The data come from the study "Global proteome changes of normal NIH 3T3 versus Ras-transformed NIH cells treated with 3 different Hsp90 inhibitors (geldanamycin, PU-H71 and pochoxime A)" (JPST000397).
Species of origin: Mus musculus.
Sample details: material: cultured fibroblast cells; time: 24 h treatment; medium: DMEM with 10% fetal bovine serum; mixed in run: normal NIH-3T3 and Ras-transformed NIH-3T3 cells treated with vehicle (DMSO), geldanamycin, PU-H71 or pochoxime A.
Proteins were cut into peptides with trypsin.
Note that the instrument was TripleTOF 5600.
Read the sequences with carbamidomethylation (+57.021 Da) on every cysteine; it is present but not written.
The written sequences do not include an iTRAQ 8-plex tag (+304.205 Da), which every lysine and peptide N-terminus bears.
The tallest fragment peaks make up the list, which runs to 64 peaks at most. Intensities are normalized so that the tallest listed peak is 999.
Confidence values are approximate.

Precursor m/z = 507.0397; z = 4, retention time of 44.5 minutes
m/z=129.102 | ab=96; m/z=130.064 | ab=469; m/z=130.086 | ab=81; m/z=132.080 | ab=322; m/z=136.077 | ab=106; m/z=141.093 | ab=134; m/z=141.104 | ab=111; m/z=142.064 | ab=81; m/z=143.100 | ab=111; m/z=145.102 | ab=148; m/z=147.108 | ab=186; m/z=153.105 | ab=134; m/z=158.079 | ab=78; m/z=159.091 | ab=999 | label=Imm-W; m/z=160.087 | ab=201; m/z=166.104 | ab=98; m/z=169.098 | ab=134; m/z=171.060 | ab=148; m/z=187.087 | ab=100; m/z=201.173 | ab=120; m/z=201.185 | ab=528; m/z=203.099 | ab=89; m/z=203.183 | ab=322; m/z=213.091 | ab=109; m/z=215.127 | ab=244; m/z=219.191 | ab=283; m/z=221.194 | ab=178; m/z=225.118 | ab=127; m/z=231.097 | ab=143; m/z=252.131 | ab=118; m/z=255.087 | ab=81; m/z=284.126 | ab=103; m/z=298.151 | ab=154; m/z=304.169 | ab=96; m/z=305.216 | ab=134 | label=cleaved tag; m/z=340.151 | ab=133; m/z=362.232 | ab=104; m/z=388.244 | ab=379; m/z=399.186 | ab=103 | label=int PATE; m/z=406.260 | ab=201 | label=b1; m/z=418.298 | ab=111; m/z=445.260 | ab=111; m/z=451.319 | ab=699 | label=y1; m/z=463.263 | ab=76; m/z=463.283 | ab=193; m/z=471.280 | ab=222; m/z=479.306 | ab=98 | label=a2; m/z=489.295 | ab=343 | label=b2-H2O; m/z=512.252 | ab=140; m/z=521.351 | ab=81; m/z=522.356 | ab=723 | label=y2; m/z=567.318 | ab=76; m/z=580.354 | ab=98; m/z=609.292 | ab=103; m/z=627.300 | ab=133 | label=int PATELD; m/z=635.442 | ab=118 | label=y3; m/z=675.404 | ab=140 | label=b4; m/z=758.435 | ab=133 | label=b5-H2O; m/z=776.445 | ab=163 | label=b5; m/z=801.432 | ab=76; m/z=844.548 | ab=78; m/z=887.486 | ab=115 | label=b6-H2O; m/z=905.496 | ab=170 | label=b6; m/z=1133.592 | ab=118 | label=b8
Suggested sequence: TTPATELDAWLAK (confidence 99%)
Calculated mass: 2024.1404 Da
Mass error: -5.3 ppm
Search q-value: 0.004
Protein: UPF0696 protein C11orf68 homolog (Bles03, Q8VD62)
Location: 91-103
Observed mass: 2024.130 Da
Residues the ladder does not order: T2-A4, L7-D8, A9-W10